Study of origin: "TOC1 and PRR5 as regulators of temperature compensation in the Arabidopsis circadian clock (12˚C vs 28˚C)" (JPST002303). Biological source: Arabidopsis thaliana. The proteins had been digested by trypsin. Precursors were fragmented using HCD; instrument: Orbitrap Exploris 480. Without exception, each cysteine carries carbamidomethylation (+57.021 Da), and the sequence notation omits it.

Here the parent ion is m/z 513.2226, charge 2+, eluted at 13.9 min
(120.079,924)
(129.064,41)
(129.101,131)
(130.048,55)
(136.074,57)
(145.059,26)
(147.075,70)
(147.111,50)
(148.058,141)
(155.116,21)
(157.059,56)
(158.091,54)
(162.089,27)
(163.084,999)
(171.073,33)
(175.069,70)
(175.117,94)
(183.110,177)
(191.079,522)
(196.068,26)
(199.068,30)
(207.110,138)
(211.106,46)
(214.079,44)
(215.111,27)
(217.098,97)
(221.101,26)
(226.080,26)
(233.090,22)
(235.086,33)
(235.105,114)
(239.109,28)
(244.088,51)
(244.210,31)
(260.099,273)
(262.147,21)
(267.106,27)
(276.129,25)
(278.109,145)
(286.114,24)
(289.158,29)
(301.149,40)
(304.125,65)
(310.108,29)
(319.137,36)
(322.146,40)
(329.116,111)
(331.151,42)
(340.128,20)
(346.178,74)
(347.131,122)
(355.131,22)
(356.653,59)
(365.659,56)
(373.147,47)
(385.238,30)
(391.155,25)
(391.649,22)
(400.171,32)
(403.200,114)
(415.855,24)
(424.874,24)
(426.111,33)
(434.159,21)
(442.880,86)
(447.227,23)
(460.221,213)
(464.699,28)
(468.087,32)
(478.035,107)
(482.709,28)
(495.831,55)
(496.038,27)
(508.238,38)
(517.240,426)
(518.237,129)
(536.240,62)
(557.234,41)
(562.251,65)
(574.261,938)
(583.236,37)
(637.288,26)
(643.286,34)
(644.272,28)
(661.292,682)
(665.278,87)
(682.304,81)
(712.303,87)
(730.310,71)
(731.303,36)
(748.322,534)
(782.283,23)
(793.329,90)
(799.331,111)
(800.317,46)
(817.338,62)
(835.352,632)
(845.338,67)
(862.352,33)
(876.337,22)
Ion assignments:
175.117 y1
289.158 y3
346.178 y4
403.200 y5
460.221 y6
517.240 y7
574.261 y8
661.292 y9
331.151 y9^2
145.059 b2
158.091 y1-17
215.111 y2-17
557.234 y8-17
643.286 y9-18
644.272 y9-17
322.146 y9-18^2
347.131 b4-18
434.159 b5-18
278.109 internal GGY
136.074 immonium Y
Rank 1: SGGYSGGGGGGGR
Confidence in the match: uncertain, 45%
Other contenders: SGGYGSGGGGGGR, outside chance, 30%
Neutral mass: 1024.431 Da